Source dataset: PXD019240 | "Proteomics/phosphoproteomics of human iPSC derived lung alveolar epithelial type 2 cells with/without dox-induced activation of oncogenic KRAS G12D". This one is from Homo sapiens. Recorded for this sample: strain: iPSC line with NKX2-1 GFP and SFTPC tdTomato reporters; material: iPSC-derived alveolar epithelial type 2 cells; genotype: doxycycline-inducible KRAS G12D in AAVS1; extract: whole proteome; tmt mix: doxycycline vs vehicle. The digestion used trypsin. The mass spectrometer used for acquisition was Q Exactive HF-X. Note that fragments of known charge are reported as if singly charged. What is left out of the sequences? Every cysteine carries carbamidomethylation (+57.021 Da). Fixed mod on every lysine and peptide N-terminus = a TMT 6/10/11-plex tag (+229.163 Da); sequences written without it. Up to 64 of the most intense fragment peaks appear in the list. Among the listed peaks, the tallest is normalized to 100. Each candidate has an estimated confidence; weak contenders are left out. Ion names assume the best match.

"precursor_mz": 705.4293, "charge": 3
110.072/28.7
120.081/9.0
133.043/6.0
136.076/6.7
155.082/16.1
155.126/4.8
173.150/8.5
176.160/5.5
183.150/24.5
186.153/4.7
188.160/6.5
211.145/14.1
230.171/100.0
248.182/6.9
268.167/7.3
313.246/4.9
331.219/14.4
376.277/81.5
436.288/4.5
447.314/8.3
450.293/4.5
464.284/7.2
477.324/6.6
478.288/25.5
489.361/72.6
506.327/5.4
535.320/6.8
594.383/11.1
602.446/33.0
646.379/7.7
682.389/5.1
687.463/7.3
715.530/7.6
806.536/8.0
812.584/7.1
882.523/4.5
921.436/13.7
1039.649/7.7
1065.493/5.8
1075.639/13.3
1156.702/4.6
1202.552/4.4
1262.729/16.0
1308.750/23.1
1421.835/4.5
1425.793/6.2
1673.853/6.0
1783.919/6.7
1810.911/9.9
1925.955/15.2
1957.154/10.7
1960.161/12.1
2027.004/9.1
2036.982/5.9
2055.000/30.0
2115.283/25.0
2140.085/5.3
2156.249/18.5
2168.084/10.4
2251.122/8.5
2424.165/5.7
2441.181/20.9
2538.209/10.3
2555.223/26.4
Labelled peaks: 376.277 is y1 +K; 447.314 is y2 +A; 594.383 is y3 +F; 806.536 is y5 +LV; 1075.639 is y8 +PGD; 464.284 is b2 +PH; 535.320 is b3 +A; 268.167 is b3^2; 682.389 is b4 +F; 1039.649 is b5 +K; 1308.750 is b8 +PGD; 1421.835 is b9 +L; 436.288 is a2; 110.072 is H immonium; 120.081 is F immonium; 230.171 is intact tag
Putative IDs:
* PHAFKPGDLVFAK [near certain]
PTMs: only the fixed ones
Molecular formula: C93[13C]12H163N20[15N]3O22
Precursor mass error: +0.2 ppm
Matched intensity: 35%
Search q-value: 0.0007
From protein: Hepatoma-derived growth factor-related protein 2 (HDGFL2, Q7Z4V5)
Position in protein: 2-14
Observed mass: 2113.266 Da